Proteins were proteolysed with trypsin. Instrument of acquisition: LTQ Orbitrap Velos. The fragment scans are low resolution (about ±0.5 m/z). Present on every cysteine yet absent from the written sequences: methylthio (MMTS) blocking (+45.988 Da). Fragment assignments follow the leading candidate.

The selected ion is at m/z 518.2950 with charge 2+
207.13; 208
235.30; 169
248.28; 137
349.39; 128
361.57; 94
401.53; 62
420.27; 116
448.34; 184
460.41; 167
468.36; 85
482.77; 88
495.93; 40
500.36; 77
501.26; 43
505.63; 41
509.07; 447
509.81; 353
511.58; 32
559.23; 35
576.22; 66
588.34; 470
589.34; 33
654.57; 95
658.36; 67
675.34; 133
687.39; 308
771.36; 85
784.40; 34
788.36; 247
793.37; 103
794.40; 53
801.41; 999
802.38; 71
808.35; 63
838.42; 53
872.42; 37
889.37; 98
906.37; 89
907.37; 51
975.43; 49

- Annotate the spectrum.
  248.28: y2 +TK | 361.57: y3 +L | 460.41: y4 +V | 588.34: y5 +Q | 687.39: y6 +V | 801.41: y7 +N | 401.53: y7 2+ | 482.77: y8 2+ +Y | 235.30: b2 +AY | 349.39: b3 +N | 448.34: b4 +V | 576.22: b5 +Q | 675.34: b6 +V | 788.36: b7 +L | 889.37: b8 +T | 784.40: y7-NH3 | 559.23: b5-NH3 | 658.36: b6-NH3 | 771.36: b7-NH3 | 872.42: b8-NH3 | 207.13: a2 | 420.27: a4 | 509.07: p-H2O 2+ | 589.34: y5 isotope | 802.38: y7 isotope

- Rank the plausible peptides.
  AYNVQVLTK
Probability correct: 99%

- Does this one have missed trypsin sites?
  No site was missed.

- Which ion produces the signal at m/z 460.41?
  m/z 460.41 represents y4, namely the last 4 residues (VLTK), charge 1+.